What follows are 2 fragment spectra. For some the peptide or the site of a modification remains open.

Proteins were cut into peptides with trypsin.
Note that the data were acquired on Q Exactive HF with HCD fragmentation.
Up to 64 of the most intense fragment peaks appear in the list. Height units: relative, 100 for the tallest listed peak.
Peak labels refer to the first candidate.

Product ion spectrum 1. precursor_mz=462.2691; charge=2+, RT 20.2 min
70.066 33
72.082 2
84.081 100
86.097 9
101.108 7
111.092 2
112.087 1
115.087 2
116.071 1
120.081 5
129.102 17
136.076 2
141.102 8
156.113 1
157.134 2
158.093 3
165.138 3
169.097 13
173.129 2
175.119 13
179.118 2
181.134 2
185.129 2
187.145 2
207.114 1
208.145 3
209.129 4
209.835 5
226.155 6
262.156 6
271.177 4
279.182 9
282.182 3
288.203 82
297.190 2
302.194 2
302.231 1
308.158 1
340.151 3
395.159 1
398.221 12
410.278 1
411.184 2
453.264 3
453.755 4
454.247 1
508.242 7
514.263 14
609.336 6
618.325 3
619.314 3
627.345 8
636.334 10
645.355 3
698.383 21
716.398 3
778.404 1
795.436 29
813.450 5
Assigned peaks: {"627.345": "y5", "698.383": "y6 +A", "795.436": "y7 +P", "398.221": "y7 2+", "226.155": "b2 +KP", "297.190": "b3 +A", "129.102": "y1-H2O", "609.336": "y5-H2O", "778.404": "y7-NH3", "208.145": "b2-H2O", "209.129": "b2-NH3", "279.182": "b3-H2O", "101.108": "a1", "453.264": "parent-H2O 2+", "453.755": "parent-NH3 2+", "70.066": "imm(P)", "84.081": "imm(K-NH3)", "86.097": "imm(L/I)"}
Top hit: KPAEHITK (prob. 0.80)
Observed mass: 922.524 Da

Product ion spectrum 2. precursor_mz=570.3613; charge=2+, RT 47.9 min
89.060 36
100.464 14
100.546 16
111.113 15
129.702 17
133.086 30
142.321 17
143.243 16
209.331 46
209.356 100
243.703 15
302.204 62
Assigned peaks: -
Top hit: no peptide assigned
Observed mass: 1138.708 Da